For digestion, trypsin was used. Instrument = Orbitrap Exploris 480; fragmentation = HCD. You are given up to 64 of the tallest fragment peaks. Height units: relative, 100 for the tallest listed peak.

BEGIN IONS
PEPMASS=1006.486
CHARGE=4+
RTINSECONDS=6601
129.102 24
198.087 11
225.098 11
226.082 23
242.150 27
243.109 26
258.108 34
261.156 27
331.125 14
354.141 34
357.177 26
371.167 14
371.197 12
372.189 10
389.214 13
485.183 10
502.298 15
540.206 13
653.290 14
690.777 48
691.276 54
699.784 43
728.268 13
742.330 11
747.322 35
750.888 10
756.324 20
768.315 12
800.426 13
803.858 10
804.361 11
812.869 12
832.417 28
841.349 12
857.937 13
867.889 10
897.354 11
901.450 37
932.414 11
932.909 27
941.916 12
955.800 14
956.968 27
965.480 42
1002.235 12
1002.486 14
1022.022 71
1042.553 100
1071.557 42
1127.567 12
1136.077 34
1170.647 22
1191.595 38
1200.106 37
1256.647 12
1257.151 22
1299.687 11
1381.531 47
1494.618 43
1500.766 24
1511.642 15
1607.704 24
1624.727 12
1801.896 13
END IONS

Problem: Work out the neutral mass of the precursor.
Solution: 4021.915 Da, obtained as 4 × (m/z − 1.00728).

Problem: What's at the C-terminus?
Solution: That is lysine (K).

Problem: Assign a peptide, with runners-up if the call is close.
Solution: QNQMEDIHSEADLIQEVIQSDVSNEKPISNELQNK
Confidence: high
Not ruled out: none close

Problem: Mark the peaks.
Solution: y1-H2O 129.10; b2-H2O 225.10; b2-NH3 226.08; int. IQ 242.15; b2 243.11; int. QE 258.11; y2 261.16; int. QSD 331.13; b3-NH3 354.14; int. QEV 357.18; b3 371.17; y3-NH3 372.19; y3 389.21; b4-NH3 485.18; y4 502.30; b12-H2O^2 690.78; b12-NH3^2 691.28; b12^2 699.78; b6-H2O 728.27; b13-H2O^2 747.32; y13^2 750.89; b13^2 756.32; y14^2 800.43; b14-H2O^2 803.86; b14-NH3^2 804.36; b14^2 812.87; y7 832.42; b7-H2O 841.35; y15^2 857.94; b15-H2O^2 867.89; y16^2 901.45; b16-H2O^2 932.41; b16-NH3^2 932.91; y17-NH3^2 956.97; y17^2 965.48; prec-NH3^4 1002.24; prec-NH3^4 isotope 1002.49; y18^2 1022.02; y9 1042.55; y19^2 1071.56; y20-NH3^2 1127.57; y20^2 1136.08; y10 1170.65; y21-NH3^2 1191.60; y21^2 1200.11; y22^2 1256.65; y22^2 isotope 1257.15; y11 1299.69; b12-NH3 1381.53; b13-NH3 1494.62; y13 1500.77; b13 1511.64; b14-NH3 1607.70; b14 1624.73; y16 1801.90

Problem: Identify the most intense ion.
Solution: The ion y9 gives the peak at m/z 1042.553; it corresponds to the last 9 residues (PISNELQNK), charge 1+.

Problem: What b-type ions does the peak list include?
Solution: b2, b3, b12, b13 and b14.

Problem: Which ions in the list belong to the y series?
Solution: y2, y3, y4, y7, y9, y10, y11, y13, y14, y15, y16, y17, y18, y19, y20, y21 and y22.